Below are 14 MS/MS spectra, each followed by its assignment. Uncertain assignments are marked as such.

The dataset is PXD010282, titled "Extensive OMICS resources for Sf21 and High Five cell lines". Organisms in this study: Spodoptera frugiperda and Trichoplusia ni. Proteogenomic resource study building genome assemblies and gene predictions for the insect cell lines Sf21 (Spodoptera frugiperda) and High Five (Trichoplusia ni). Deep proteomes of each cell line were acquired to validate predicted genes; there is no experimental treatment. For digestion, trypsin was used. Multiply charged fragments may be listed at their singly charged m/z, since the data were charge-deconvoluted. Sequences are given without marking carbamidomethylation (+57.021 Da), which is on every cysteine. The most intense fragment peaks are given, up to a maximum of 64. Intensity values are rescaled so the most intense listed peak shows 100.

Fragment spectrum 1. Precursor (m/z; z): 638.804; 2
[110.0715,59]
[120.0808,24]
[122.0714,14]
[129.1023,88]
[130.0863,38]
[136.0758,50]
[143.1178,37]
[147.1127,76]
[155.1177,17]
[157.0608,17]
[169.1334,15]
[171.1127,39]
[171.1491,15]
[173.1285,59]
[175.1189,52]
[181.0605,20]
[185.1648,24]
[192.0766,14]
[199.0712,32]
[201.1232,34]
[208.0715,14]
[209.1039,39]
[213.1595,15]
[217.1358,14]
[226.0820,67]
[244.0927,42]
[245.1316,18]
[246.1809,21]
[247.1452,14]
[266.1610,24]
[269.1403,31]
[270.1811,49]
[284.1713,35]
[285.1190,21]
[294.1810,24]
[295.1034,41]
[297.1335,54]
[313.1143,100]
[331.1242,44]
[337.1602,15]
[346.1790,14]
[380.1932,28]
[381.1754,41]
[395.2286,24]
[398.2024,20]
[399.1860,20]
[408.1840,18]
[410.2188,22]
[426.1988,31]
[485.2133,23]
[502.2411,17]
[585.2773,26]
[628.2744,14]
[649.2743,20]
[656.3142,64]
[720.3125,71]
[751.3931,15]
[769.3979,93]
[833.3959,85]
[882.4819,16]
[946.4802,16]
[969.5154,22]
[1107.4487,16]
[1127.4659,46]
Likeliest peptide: QDSLEDEQGKK, 70%
Fragment matches:
[110.0715,59] ?
[120.0808,24] ?
[122.0714,14] ?
[129.1023,88] y1-H2O
[130.0863,38] y1-NH3
[136.0758,50] ?
[143.1178,37] ?
[147.1127,76] y1
[155.1177,17] ?
[157.0608,17] ?
[169.1334,15] ?
[171.1127,39] ?
[171.1491,15] ?
[173.1285,59] ?
[175.1189,52] ?
[181.0605,20] ?
[185.1648,24] ?
[192.0766,14] ?
[199.0712,32] ?
[201.1232,34] ?
[208.0715,14] ?
[209.1039,39] ?
[213.1595,15] ?
[217.1358,14] ?
[226.0820,67] b2-H2O
[244.0927,42] b2
[245.1316,18] ?
[246.1809,21] ?
[247.1452,14] ?
[266.1610,24] ?
[269.1403,31] ?
[270.1811,49] ?
[284.1713,35] ?
[285.1190,21] ?
[294.1810,24] ?
[295.1034,41] ?
[297.1335,54] ?
[313.1143,100] b3-H2O
[331.1242,44] b3
[337.1602,15] ?
[346.1790,14] ?
[380.1932,28] ?
[381.1754,41] ?
[395.2286,24] ?
[398.2024,20] ?
[399.1860,20] ?
[408.1840,18] ?
[410.2188,22] ?
[426.1988,31] b4-H2O
[485.2133,23] ?
[502.2411,17] ?
[585.2773,26] ?
[628.2744,14] ?
[649.2743,20] ?
[656.3142,64] ?
[720.3125,71] ?
[751.3931,15] ?
[769.3979,93] ?
[833.3959,85] y7
[882.4819,16] ?
[946.4802,16] y8
[969.5154,22] ?
[1107.4487,16] ?
[1127.4659,46] ?

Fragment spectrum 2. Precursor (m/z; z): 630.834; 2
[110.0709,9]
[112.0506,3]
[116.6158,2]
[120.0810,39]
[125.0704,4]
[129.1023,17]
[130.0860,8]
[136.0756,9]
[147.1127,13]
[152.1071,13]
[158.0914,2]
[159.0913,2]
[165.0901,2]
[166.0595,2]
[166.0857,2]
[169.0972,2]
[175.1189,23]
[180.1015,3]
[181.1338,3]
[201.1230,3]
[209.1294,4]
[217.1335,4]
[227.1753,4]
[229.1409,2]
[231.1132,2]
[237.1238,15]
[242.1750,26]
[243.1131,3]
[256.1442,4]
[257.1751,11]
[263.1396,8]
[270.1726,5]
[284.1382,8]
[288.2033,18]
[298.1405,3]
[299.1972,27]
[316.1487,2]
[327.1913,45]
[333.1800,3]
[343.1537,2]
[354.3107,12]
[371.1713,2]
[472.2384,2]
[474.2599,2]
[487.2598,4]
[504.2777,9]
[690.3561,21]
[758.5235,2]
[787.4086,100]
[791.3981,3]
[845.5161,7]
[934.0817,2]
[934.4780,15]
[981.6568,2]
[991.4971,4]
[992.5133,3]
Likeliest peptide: none found

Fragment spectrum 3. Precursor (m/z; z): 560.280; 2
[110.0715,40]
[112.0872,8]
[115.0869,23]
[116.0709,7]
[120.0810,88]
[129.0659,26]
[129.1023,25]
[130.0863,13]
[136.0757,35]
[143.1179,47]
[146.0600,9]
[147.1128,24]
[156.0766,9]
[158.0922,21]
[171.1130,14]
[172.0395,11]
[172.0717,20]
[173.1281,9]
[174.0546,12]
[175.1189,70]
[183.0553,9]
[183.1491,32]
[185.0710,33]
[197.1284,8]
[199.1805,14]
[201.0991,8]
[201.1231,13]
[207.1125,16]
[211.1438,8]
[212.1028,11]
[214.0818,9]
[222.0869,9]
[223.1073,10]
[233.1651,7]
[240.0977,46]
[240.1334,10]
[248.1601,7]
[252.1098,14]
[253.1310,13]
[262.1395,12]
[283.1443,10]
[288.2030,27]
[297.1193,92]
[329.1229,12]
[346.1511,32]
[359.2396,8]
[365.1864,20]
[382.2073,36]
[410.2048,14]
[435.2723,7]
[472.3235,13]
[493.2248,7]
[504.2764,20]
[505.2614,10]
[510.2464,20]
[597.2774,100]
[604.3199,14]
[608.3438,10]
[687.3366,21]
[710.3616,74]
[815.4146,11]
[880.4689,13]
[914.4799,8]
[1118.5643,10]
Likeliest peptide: unknown

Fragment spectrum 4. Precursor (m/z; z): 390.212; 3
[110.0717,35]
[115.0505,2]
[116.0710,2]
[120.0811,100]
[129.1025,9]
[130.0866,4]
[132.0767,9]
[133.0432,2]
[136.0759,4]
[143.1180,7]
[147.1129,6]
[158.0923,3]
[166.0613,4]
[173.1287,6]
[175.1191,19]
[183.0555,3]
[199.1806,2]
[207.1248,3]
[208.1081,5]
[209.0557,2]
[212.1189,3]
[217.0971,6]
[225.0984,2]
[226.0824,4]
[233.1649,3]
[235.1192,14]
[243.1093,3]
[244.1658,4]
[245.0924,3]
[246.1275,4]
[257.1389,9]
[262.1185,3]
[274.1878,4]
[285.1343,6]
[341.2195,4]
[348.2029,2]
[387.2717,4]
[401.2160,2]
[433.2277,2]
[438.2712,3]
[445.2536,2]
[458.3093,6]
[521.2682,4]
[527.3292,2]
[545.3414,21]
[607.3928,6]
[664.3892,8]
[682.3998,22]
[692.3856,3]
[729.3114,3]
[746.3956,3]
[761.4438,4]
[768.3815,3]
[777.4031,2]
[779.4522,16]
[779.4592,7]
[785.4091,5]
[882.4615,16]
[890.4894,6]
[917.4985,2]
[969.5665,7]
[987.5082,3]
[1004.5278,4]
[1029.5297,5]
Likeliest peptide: FNQPHSAIVR, 99%
Stretches of unproven order: F1-N2
Fragment matches:
[110.0717,35] imm H
[115.0505,2] ?
[116.0710,2] ?
[120.0811,100] imm F
[129.1025,9] ?
[130.0866,4] ?
[132.0767,9] ?
[133.0432,2] ?
[136.0759,4] ?
[143.1180,7] ?
[147.1129,6] ?
[158.0923,3] y1-NH3
[166.0613,4] ?
[173.1287,6] ?
[175.1191,19] y1
[183.0555,3] ?
[199.1806,2] ?
[207.1248,3] internal-PH-CO
[208.1081,5] ?
[209.0557,2] ?
[212.1189,3] ?
[217.0971,6] ?
[225.0984,2] internal-HS
[226.0824,4] ?
[233.1649,3] ?
[235.1192,14] internal-PH
[243.1093,3] internal-NQ
[244.1658,4] ?
[245.0924,3] b2-NH3
[246.1275,4] ?
[257.1389,9] ?
[262.1185,3] b2
[274.1878,4] y2
[285.1343,6] ?
[341.2195,4] ?
[348.2029,2] ?
[387.2717,4] y3
[401.2160,2] ?
[433.2277,2] ?
[438.2712,3] ?
[445.2536,2] y8-H2O 2+
[458.3093,6] y4
[521.2682,4] ?
[527.3292,2] y5-H2O
[545.3414,21] y5
[607.3928,6] ?
[664.3892,8] y6-H2O
[682.3998,22] y6
[692.3856,3] ?
[729.3114,3] ?
[746.3956,3] ?
[761.4438,4] y7-H2O
[768.3815,3] ?
[777.4031,2] ?
[779.4522,16] y7
[779.4592,7] ?
[785.4091,5] ?
[882.4615,16] ?
[890.4894,6] y8-NH3
[917.4985,2] ?
[969.5665,7] ?
[987.5082,3] ?
[1004.5278,4] y9-NH3
[1029.5297,5] ?

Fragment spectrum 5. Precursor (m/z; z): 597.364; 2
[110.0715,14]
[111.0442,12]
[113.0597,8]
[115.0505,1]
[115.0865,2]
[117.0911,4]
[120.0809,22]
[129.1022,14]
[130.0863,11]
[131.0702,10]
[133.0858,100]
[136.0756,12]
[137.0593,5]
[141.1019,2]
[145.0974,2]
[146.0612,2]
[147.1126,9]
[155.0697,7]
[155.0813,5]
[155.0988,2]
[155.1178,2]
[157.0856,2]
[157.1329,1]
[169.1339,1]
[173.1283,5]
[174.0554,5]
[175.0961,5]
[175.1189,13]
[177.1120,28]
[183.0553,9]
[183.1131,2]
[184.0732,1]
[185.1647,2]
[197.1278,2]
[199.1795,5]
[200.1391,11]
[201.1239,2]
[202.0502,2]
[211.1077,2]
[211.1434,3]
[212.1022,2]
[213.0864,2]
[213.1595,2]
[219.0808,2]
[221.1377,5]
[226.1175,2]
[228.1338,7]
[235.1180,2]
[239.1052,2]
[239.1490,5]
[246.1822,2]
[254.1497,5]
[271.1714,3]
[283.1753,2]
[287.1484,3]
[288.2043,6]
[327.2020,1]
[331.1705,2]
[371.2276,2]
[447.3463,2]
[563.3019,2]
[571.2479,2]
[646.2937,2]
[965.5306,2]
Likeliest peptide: no reliable match

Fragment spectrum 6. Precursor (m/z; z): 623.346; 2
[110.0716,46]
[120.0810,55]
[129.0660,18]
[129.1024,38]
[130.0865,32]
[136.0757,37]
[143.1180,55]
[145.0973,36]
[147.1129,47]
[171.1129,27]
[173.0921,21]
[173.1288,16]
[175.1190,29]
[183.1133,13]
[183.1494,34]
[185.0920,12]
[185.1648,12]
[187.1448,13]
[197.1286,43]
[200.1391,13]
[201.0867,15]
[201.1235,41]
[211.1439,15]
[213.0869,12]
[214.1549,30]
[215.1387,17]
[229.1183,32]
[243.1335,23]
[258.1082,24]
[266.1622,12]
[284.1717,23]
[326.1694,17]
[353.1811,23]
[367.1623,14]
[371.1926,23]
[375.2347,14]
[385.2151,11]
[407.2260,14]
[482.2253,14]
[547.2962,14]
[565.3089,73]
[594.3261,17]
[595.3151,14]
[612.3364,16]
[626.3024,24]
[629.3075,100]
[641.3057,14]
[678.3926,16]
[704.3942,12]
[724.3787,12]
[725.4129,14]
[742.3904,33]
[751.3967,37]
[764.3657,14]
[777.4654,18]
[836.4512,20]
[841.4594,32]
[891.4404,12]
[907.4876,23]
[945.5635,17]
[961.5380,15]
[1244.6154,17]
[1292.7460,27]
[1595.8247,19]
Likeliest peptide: no reliable match

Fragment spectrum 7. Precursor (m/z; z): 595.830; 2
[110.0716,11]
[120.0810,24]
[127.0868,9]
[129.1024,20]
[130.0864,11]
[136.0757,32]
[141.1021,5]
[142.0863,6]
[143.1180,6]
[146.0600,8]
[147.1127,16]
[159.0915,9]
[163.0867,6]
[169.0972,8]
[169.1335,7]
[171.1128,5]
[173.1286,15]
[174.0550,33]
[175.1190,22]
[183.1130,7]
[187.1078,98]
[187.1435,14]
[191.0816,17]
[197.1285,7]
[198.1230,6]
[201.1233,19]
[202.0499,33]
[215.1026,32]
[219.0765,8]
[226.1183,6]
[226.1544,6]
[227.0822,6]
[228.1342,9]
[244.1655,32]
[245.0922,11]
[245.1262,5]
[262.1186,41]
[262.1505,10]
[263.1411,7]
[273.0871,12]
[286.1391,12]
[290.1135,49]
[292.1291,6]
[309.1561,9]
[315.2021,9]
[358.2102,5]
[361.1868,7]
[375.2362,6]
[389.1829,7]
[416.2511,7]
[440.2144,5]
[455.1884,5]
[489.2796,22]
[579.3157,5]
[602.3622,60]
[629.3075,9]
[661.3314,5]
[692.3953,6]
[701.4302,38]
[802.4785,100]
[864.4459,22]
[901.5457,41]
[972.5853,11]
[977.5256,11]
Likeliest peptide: MSAVNLLSSLR, 45%
Fragment matches:
[110.0716,11] ?
[120.0810,24] ?
[127.0868,9] ?
[129.1024,20] ?
[130.0864,11] ?
[136.0757,32] ?
[141.1021,5] ?
[142.0863,6] ?
[143.1180,6] ?
[146.0600,8] ?
[147.1127,16] ?
[159.0915,9] ?
[163.0867,6] ?
[169.0972,8] ?
[169.1335,7] ?
[171.1128,5] ?
[173.1286,15] ?
[174.0550,33] ?
[175.1190,22] y1
[183.1130,7] ?
[187.1078,98] ?
[187.1435,14] ?
[191.0816,17] a2
[197.1285,7] ?
[198.1230,6] ?
[201.1233,19] ?
[202.0499,33] ?
[215.1026,32] ?
[219.0765,8] b2
[226.1183,6] ?
[226.1544,6] ?
[227.0822,6] ?
[228.1342,9] ?
[244.1655,32] ?
[245.0922,11] ?
[245.1262,5] ?
[262.1186,41] a3
[262.1505,10] ?
[263.1411,7] ?
[273.0871,12] ?
[286.1391,12] ?
[290.1135,49] b3
[292.1291,6] ?
[309.1561,9] ?
[315.2021,9] ?
[358.2102,5] y3-NH3
[361.1868,7] ?
[375.2362,6] y3
[389.1829,7] b4
[416.2511,7] ?
[440.2144,5] ?
[455.1884,5] ?
[489.2796,22] ?
[579.3157,5] ?
[602.3622,60] ?
[629.3075,9] ?
[661.3314,5] ?
[692.3953,6] ?
[701.4302,38] ?
[802.4785,100] y7
[864.4459,22] ?
[901.5457,41] y8
[972.5853,11] y9
[977.5256,11] ?

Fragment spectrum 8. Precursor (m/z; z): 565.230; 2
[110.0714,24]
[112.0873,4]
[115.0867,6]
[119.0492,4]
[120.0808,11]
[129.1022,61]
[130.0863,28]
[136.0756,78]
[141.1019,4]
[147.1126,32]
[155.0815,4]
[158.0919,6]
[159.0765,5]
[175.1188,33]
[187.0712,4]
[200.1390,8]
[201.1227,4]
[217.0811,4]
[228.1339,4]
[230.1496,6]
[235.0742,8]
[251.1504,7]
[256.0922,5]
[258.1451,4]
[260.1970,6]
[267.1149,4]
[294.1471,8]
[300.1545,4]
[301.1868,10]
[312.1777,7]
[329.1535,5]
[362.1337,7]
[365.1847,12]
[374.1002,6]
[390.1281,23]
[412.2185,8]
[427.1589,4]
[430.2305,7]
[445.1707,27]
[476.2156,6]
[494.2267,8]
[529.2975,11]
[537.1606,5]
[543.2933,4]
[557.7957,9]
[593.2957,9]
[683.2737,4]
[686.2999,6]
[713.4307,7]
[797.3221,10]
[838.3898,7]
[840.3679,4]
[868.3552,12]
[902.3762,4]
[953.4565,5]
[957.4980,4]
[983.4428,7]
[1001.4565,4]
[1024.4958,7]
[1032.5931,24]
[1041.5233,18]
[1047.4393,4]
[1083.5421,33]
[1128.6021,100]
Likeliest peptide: unknown

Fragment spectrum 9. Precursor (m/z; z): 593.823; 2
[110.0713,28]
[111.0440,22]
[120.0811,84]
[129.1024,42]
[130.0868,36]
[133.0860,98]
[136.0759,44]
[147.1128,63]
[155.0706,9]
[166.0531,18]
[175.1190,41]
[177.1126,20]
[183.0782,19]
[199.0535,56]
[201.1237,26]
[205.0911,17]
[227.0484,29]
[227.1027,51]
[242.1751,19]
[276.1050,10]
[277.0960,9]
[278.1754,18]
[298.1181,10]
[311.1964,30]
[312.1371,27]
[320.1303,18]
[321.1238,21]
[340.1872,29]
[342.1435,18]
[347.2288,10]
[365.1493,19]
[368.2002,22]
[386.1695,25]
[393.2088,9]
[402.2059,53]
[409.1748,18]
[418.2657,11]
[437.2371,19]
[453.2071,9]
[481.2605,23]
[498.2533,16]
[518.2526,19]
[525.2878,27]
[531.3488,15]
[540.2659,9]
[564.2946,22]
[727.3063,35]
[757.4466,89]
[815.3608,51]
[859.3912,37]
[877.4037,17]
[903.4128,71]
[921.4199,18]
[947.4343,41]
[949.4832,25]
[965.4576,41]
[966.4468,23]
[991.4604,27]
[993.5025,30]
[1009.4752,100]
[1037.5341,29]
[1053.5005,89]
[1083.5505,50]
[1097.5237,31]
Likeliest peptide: no peptide assigned

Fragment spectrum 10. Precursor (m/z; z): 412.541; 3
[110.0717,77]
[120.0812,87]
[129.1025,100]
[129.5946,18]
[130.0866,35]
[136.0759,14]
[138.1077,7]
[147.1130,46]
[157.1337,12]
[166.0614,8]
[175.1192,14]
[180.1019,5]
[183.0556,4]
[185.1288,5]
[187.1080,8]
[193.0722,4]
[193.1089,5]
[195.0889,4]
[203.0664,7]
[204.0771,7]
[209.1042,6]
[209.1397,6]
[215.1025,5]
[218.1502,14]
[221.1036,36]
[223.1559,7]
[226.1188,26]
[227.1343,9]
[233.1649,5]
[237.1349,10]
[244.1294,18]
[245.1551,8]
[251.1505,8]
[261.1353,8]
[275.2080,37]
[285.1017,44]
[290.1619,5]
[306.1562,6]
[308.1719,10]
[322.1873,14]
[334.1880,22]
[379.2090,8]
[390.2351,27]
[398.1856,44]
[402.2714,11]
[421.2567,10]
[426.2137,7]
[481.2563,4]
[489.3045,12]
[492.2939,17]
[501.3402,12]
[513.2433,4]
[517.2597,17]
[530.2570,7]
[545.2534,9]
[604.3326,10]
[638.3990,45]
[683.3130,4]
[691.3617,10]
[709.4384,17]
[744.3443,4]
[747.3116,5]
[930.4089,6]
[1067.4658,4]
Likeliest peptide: SSQESIDDVKK, 35%
Fragment matches:
[110.0717,77] ?
[120.0812,87] ?
[129.1025,100] y1-H2O
[129.5946,18] y2-NH3 2+
[130.0866,35] y1-NH3
[136.0759,14] ?
[138.1077,7] y2 2+
[147.1130,46] y1
[157.1337,12] ?
[166.0614,8] ?
[175.1192,14] ?
[180.1019,5] ?
[183.0556,4] ?
[185.1288,5] ?
[187.1080,8] ?
[193.0722,4] ?
[193.1089,5] ?
[195.0889,4] ?
[203.0664,7] ?
[204.0771,7] ?
[209.1042,6] ?
[209.1397,6] ?
[215.1025,5] ?
[218.1502,14] ?
[221.1036,36] ?
[223.1559,7] ?
[226.1188,26] ?
[227.1343,9] ?
[233.1649,5] ?
[237.1349,10] ?
[244.1294,18] ?
[245.1551,8] y4 2+
[251.1505,8] ?
[261.1353,8] ?
[275.2080,37] y2
[285.1017,44] ?
[290.1619,5] ?
[306.1562,6] ?
[308.1719,10] ?
[322.1873,14] ?
[334.1880,22] ?
[379.2090,8] ?
[390.2351,27] ?
[398.1856,44] ?
[402.2714,11] ?
[421.2567,10] ?
[426.2137,7] ?
[481.2563,4] ?
[489.3045,12] y4
[492.2939,17] ?
[501.3402,12] ?
[513.2433,4] ?
[517.2597,17] ?
[530.2570,7] ?
[545.2534,9] b10 2+
[604.3326,10] y5
[638.3990,45] ?
[683.3130,4] ?
[691.3617,10] ?
[709.4384,17] ?
[744.3443,4] ?
[747.3116,5] b7
[930.4089,6] ?
[1067.4658,4] ?

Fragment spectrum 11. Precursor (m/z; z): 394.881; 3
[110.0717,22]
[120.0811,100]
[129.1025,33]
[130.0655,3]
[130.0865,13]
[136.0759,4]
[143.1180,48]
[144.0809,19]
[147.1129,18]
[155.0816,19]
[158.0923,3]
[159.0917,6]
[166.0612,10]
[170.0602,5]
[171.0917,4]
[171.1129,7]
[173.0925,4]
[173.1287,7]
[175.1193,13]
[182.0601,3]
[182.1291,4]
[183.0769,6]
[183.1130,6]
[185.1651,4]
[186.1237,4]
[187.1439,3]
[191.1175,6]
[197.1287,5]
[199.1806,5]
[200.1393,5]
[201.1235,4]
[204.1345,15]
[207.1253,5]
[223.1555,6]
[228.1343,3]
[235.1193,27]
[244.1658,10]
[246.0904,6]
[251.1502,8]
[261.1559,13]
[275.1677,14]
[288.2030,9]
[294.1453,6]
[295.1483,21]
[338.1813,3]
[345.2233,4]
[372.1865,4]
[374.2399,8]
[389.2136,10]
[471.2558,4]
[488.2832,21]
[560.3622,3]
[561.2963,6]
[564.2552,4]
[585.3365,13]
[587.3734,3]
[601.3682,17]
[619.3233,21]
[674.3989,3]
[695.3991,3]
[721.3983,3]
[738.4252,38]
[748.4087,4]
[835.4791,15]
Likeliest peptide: EAFPHLVNAGK, 99%
Stretches of unproven order: E1-F3, N8-A9
Fragment matches:
[110.0717,22] imm H
[120.0811,100] imm F
[129.1025,33] y1-H2O
[130.0655,3] ?
[130.0865,13] y1-NH3
[136.0759,4] ?
[143.1180,48] ?
[144.0809,19] ?
[147.1129,18] y1
[155.0816,19] ?
[158.0923,3] ?
[159.0917,6] ?
[166.0612,10] ?
[170.0602,5] ?
[171.0917,4] ?
[171.1129,7] ?
[173.0925,4] a2
[173.1287,7] ?
[175.1193,13] ?
[182.0601,3] ?
[182.1291,4] ?
[183.0769,6] b2-H2O
[183.1130,6] ?
[185.1651,4] ?
[186.1237,4] y2-H2O
[187.1439,3] ?
[191.1175,6] ?
[197.1287,5] ?
[199.1806,5] ?
[200.1393,5] ?
[201.1235,4] ?
[204.1345,15] y2
[207.1253,5] internal-PH-CO
[223.1555,6] internal-HL-CO
[228.1343,3] ?
[235.1193,27] internal-PH
[244.1658,10] ?
[246.0904,6] ?
[251.1502,8] internal-HL
[261.1559,13] ?
[275.1677,14] ?
[288.2030,9] ?
[294.1453,6] ?
[295.1483,21] ?
[338.1813,3] ?
[345.2233,4] ?
[372.1865,4] y4-NH3
[374.2399,8] ?
[389.2136,10] y4
[471.2558,4] y5-NH3
[488.2832,21] y5
[560.3622,3] ?
[561.2963,6] ?
[564.2552,4] b5-H2O
[585.3365,13] ?
[587.3734,3] ?
[601.3682,17] y6
[619.3233,21] ?
[674.3989,3] ?
[695.3991,3] ?
[721.3983,3] y7-NH3
[738.4252,38] y7
[748.4087,4] ?
[835.4791,15] y8

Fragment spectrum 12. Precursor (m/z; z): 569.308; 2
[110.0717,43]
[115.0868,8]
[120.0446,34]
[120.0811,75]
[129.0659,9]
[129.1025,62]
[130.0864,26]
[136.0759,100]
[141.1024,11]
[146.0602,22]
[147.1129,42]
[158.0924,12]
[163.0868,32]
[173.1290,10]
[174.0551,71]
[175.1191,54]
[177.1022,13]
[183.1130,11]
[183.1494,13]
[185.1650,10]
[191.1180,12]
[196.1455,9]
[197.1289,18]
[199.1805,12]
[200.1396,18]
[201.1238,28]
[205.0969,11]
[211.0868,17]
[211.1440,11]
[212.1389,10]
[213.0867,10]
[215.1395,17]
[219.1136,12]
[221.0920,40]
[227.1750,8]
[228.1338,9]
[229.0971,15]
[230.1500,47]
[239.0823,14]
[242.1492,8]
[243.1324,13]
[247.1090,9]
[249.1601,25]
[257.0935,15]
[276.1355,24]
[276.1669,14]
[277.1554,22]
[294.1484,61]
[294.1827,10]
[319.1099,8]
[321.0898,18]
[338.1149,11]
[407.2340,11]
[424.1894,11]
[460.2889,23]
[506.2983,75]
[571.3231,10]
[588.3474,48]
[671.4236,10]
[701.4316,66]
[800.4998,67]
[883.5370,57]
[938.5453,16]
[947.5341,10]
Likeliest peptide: no reliable match

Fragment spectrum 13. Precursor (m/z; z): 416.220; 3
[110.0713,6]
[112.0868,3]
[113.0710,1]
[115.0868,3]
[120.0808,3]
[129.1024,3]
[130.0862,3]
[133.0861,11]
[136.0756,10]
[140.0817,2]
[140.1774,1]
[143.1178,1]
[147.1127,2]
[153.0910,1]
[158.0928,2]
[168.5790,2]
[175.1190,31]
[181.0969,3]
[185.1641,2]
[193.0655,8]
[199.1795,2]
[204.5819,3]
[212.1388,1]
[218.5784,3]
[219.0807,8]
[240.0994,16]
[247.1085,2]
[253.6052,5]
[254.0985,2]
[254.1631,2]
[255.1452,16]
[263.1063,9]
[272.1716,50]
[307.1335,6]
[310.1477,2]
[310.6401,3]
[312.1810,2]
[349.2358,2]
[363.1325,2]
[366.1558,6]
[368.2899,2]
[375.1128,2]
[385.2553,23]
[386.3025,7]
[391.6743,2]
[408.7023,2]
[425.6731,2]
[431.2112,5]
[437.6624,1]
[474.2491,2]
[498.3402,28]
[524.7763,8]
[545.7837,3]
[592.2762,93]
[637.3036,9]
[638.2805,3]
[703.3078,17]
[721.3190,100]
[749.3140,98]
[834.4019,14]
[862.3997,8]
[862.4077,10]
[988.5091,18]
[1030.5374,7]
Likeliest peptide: no peptide assigned

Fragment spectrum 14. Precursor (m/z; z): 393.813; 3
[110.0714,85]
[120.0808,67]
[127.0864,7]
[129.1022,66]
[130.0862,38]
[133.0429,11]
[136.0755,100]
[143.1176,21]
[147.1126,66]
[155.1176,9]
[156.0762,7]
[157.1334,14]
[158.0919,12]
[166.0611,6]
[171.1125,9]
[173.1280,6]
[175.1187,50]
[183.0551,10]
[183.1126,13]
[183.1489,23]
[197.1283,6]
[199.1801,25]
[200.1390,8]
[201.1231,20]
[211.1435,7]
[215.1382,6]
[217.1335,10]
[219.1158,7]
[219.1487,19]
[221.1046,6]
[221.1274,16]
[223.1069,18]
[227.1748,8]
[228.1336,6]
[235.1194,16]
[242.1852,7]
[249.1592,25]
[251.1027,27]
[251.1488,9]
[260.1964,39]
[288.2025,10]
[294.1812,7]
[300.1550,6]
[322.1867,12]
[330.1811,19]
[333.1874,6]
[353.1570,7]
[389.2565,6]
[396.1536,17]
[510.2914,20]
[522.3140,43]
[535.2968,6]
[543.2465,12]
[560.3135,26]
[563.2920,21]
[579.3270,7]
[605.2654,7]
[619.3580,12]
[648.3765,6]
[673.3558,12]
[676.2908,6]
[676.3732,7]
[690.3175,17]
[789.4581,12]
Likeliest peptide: unknown